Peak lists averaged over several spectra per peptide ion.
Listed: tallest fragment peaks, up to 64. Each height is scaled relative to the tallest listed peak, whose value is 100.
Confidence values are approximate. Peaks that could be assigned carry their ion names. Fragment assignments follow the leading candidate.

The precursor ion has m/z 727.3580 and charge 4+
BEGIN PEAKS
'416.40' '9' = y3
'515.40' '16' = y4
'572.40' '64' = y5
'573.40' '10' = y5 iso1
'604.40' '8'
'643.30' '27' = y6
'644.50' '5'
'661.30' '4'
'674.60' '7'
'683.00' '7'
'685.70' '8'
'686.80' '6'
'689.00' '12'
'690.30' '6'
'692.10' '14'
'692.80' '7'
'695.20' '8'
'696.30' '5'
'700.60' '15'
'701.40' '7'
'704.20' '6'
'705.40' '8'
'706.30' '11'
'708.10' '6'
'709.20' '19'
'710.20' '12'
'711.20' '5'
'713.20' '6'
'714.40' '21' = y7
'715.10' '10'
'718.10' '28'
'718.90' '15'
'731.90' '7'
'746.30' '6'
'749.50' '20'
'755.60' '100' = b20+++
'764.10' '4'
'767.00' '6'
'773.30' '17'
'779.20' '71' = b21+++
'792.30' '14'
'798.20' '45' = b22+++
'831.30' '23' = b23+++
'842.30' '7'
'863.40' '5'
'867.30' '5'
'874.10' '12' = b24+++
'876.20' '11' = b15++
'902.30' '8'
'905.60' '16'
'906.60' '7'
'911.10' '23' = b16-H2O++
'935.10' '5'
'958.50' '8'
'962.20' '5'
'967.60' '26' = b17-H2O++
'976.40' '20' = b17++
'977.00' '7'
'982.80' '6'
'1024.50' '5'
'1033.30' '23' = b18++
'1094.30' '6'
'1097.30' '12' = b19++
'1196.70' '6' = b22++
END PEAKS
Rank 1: EVVYHTSYNM[Oxidation]DSHTASLLQAAGVQLR
Match confidence: 0.90
PTMs: oxidation on M10
Molecular formula: C125H196N36O42S
Calculated monoisotopic mass: 2905.4029 Da
Bond coverage: 9 of 25
Source protein: Deoxycytidylate deaminase (SPBC2G2.13c, O43012)
Organism: Schizosaccharomyces pombe

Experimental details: This sample is of Schizosaccharomyces pombe origin. Peptides were fragmented with CID. Fragment tolerance: 0.5 m/z.